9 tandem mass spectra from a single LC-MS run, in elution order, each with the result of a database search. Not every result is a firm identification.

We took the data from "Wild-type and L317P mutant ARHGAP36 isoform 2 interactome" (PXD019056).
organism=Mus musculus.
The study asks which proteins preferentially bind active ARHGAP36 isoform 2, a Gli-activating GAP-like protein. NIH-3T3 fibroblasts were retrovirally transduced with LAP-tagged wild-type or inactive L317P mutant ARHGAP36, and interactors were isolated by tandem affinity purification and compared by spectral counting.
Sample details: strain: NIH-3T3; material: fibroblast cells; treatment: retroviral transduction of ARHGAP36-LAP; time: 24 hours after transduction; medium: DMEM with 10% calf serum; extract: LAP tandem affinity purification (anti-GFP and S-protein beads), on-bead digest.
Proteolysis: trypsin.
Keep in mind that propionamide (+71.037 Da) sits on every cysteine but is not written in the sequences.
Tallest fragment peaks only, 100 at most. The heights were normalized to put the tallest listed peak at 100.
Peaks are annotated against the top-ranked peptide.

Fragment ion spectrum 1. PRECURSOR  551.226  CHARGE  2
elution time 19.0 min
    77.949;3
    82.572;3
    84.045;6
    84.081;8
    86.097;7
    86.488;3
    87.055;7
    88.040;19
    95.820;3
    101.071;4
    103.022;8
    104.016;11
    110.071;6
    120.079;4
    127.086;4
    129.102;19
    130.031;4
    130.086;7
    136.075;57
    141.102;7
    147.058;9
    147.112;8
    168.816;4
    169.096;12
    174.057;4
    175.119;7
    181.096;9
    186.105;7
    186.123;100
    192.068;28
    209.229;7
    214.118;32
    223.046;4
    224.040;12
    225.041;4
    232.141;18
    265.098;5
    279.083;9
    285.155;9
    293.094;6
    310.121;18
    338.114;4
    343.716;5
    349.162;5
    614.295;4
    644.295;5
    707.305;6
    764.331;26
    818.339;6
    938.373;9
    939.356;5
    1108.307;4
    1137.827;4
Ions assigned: y1+ 175.119, y2+ 232.141, y6+ 707.305, y7+ 764.331, y8+ 938.373, b2+ 338.114, a2+ 310.121, Imm-D 88.040, Imm-Y 136.075
Best candidate: YCGSCVDGR
Certainty: almost certain
Molecular formula: C43H68N14O16S2
Monoisotopic mass: 1100.4379 Da
Source protein: CCN family member 1 (Ccn1, P18406)

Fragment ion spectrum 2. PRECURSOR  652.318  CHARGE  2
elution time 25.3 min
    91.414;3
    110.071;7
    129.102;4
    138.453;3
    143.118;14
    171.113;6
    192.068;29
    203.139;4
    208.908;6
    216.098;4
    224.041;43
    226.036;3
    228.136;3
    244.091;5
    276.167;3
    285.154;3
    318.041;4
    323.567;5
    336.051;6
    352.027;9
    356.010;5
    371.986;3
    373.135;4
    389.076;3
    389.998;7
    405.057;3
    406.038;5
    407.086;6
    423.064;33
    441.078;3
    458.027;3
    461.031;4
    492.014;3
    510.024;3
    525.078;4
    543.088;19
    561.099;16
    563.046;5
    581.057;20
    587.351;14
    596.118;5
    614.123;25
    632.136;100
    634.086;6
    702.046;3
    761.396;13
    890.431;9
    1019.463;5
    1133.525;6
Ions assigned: y2+ 276.167, y5+ 587.351, y6+ 761.396, y7+ 890.431, y9+ 1133.525, b2+ 171.113, b3+ 285.154, a2+ 143.118
Best candidate: AVNEECPTITR
Certainty: highly likely
Molecular formula: C53H90N16O20S
Monoisotopic mass: 1302.6238 Da
Source protein: Adipocyte enhancer-binding protein 1 (Aebp1, Q640N1)

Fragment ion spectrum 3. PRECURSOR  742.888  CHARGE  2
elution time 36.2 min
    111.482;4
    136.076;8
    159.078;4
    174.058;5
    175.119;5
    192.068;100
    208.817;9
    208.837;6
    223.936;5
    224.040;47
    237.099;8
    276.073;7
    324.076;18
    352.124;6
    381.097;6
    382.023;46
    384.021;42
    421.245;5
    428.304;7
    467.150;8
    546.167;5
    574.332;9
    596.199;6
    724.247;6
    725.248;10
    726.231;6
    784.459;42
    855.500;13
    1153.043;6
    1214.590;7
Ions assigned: y1+ 175.119, y6+ 574.332, y8+ 784.459, y9+ 855.500, b2+ 159.078
Best candidate: ASIDENAPIGAAVTR
Certainty: highly likely
Molecular formula: C62H105N19O23
Monoisotopic mass: 1483.7631 Da
Source protein: FAT atypical cadherin 1 (Fat1, A0A1L1SQU7)

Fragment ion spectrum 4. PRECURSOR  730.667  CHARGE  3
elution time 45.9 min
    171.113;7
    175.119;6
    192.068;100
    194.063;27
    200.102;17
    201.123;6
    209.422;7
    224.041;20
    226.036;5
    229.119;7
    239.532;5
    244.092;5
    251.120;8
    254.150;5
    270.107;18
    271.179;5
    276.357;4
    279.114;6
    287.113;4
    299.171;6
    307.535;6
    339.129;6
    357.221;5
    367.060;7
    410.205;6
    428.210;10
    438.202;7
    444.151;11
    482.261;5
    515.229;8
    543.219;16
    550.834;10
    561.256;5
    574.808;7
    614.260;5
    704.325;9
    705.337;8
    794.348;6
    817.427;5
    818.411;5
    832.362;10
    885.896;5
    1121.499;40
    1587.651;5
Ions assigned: y1+ 175.119, y6+ 794.348, y9+ 1121.499, y9++ 561.256, y14++ 832.362, b3+ 200.102, b4+ 299.171, b5+ 428.210, b5-H2O+ 410.205, int(VPG) 254.150, int(PGD) 270.107, int(PGDCV) 543.219
Best candidate: AGAVEVPGDCVPTEGDYHFR
Certainty: highly likely
Molecular formula: C95H140N26O32S
Monoisotopic mass: 2188.9848 Da
Source protein: Obscurin-like protein 1 (Obsl1, D3YYU8)

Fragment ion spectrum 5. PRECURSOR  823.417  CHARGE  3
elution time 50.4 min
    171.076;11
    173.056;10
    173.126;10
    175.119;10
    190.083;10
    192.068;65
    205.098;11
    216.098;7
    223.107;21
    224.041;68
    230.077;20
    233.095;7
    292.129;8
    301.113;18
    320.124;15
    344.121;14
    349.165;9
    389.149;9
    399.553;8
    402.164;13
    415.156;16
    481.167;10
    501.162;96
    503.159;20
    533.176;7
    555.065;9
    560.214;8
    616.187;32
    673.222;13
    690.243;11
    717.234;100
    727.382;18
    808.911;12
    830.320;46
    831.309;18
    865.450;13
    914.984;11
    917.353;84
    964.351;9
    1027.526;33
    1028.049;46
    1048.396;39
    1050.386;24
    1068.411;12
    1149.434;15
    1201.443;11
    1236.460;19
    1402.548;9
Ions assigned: y1+ 175.119, y13++ 727.382, y14++ 808.911, y15++ 865.450, y16++ 914.984, y18++ 1027.526, b2+ 230.077, b3+ 344.121, b4+ 415.156
Best candidate: NDNAPQVLYPRPGQSSVEMLPR
Certainty: highly likely
Molecular formula: C106H170N32O34S
Monoisotopic mass: 2467.2278 Da
Source protein: Protocadherin gamma-C3 (Pcdhgc3, Q91XX1)

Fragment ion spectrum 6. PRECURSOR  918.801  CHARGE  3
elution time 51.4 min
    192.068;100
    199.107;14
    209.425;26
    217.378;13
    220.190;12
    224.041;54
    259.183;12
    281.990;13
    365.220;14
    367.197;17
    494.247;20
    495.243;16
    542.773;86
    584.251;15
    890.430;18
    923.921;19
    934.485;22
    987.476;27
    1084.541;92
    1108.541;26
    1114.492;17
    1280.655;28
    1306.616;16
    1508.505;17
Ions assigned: y8+ 890.430, y9+ 987.476, y9++ 494.247, y10+ 1084.541, y10++ 542.773, y12+ 1280.655, b10+ 934.485, b11+ 1108.541, b13+ 1306.616, int(PT) 199.107, int(PTPA) 367.197
Best candidate: VPPLQSSGPACPTPAPVPPPEAPSSFR
Certainty: about even

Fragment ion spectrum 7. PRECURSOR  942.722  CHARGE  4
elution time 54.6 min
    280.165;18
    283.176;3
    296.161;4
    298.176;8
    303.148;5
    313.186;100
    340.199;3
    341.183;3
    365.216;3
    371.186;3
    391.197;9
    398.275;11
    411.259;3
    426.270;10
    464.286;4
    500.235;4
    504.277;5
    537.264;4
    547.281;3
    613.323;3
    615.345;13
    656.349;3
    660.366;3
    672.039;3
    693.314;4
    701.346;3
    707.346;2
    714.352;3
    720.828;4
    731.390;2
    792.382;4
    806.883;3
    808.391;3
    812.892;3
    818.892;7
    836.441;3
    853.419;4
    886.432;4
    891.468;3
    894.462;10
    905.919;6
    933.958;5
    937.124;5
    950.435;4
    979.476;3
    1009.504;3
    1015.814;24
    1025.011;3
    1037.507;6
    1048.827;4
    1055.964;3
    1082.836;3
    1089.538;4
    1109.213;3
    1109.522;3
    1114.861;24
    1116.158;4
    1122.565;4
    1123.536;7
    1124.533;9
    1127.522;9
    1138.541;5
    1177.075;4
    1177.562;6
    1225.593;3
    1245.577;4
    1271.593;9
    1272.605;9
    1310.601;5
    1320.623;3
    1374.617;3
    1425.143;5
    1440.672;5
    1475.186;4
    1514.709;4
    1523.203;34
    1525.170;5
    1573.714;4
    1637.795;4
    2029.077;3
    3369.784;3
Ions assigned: y5+ 547.281, y6+ 660.366, y7+ 731.390, y8+ 894.462, y9+ 1009.504, y10+ 1138.541, y12+ 1440.672, y12++ 720.828, y14++ 818.892, y15++ 905.919, y20++ 1127.522, y21++ 1177.075, y22++ 1245.577, y24++ 1374.617, y25++ 1425.143, y25+++ 950.435, y27++ 1523.203, y27+++ 1015.814, y28+++ 1048.827, y30+++ 1114.861, b3+ 313.186, b4+ 426.270, y27-NH3++ 1514.709, b3-NH3+ 296.161, a4+ 398.275, int(PTV-H2O) 280.165, int(PTV) 298.176, int(CK) 303.148, int(LPTV) 411.259, int(PVTEEH) 693.314
Best candidate: IQALPTVPVTEEHVGSGLECPVCKEDYALGESVR
Certainty: almost certain
Molecular formula: C163H263N43O55S2
Monoisotopic mass: 3766.8546 Da
Source protein: E3 ubiquitin-protein ligase RNF126 (Rnf126, Q91YL2)

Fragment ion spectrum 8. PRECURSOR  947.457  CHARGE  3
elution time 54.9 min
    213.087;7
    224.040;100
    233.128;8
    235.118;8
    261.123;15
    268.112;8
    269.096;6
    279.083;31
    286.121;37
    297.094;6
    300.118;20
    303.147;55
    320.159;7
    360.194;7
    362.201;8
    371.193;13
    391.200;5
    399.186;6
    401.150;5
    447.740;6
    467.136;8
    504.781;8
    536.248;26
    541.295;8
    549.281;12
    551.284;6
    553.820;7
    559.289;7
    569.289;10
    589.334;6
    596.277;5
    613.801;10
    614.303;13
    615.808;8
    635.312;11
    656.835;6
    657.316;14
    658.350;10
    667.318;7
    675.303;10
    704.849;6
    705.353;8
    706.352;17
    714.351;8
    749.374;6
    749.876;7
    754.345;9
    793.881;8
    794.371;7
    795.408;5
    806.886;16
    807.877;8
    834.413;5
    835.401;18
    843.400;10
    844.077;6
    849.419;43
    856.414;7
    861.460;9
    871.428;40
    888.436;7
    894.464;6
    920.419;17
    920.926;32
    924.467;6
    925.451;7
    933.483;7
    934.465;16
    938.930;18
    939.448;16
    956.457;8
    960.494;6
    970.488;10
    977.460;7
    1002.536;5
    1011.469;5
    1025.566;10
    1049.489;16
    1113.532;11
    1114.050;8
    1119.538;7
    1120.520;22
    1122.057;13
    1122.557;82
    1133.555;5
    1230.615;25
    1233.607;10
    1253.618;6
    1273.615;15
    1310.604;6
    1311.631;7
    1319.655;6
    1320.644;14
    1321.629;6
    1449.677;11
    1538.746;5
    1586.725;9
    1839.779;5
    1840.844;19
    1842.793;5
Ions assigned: y8+ 861.460, y11+ 1253.618, y16++ 920.419, b3+ 300.118, b4+ 399.186, b6+ 569.289, b9+ 888.436, b6-H2O+ 551.284, b7-H2O+ 714.351, a6+ 541.295, y16++ iso1 920.926
Best candidate: SPDVGLYGVIPECGETYQSDLAEAKK
Certainty: highly likely
Molecular formula: C124H194N30O44S
Monoisotopic mass: 2839.3586 Da
Source protein: Ras GTPase-activating-like protein IQGAP1 (Iqgap1, Q9JKF1)

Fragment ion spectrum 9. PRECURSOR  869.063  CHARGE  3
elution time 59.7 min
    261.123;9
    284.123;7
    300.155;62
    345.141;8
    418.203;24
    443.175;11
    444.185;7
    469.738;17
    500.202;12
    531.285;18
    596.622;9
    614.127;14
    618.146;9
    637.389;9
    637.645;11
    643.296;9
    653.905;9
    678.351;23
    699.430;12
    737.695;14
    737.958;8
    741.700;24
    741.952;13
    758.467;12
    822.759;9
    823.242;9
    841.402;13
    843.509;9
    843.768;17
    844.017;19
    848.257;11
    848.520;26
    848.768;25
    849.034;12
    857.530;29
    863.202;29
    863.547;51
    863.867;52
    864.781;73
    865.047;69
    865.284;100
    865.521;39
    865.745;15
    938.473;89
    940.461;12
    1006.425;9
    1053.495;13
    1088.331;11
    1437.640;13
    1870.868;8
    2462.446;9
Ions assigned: y3+ 418.203, y4+ 531.285, y5+ 678.351, y7+ 938.473, y7++ 469.738, y8+ 1053.495, y12+ 1437.640, b3+ 300.155, int(GPE) 284.123, int(SEQ) 345.141, int(PETD) 443.175
Best candidate: DALVDFSEQYGPETDPYFIQDR
Certainty: highly likely
Molecular formula: C117H165N27O41
Monoisotopic mass: 2604.1656 Da
Source protein: Latent-transforming growth factor beta-binding protein 1 (Ltbp1, Q8CG19)